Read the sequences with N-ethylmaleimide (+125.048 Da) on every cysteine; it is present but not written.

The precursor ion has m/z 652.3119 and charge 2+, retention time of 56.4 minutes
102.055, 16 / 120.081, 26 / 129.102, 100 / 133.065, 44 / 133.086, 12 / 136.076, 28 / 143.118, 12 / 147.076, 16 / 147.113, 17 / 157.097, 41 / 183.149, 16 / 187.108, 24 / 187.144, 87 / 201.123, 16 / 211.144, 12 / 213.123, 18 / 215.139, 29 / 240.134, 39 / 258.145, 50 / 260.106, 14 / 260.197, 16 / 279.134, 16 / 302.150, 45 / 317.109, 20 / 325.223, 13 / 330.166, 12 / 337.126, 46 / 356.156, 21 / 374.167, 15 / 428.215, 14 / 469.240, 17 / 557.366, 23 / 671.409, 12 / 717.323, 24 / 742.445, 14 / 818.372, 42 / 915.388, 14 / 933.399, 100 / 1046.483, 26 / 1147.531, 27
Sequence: GVTIDTGGCDLK
Posterior probability: 99%
Modified residues: only the fixed ones | Molecular formula: C54H90N14O21S | Precursor mass error: -2.5 ppm | Intensity explained: 56% | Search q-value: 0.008 | Source protein: Putative aminopeptidase W07G4.4 (lap-2, Q27245) | Residues: 272-283 | Protein's organism: Caenorhabditis elegans | Neutral mass: 1302.609 Da
What each peak is:
102.055, 16 n/a / 120.081, 26 n/a / 129.102, 100 a2+ / 133.065, 44 n/a / 133.086, 12 n/a / 136.076, 28 n/a / 143.118, 12 n/a / 147.076, 16 n/a / 147.113, 17 y1+ / 157.097, 41 b2+ / 183.149, 16 n/a / 187.108, 24 n/a / 187.144, 87 internal TI-CO / 201.123, 16 internal VT / 211.144, 12 n/a / 213.123, 18 n/a / 215.139, 29 internal TI / 240.134, 39 b3-H2O+ / 258.145, 50 b3+ / 260.106, 14 n/a / 260.197, 16 y2+ / 279.134, 16 n/a / 302.150, 45 n/a / 317.109, 20 n/a / 325.223, 13 n/a / 330.166, 12 internal TID / 337.126, 46 n/a / 356.156, 21 n/a / 374.167, 15 n/a / 428.215, 14 n/a / 469.240, 17 n/a / 557.366, 23 n/a / 671.409, 12 n/a / 717.323, 24 y6+ / 742.445, 14 n/a / 818.372, 42 y7+ / 915.388, 14 y8-H2O+ / 933.399, 100 y8+ / 1046.483, 26 y9+ / 1147.531, 27 y10+

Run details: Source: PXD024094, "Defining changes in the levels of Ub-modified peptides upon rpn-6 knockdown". Material from Caenorhabditis elegans was analysed. Study of how proteasome loss changes ubiquitinated peptides in young adult Caenorhabditis elegans. Day-5 adult worms were fed control vector RNAi or rpn-6 RNAi, and diGly-modified peptides were enriched and quantified label-free. Experimental condition: material: whole worms; genotype: wild type; time: day 5 of adulthood; extract: diGly (K-ε-GG) peptide enrichment; treatment: rpn-6 RNAi. Proteolysis: trypsin. MS2 spectra: HCD, acquired on Q Exactive HF.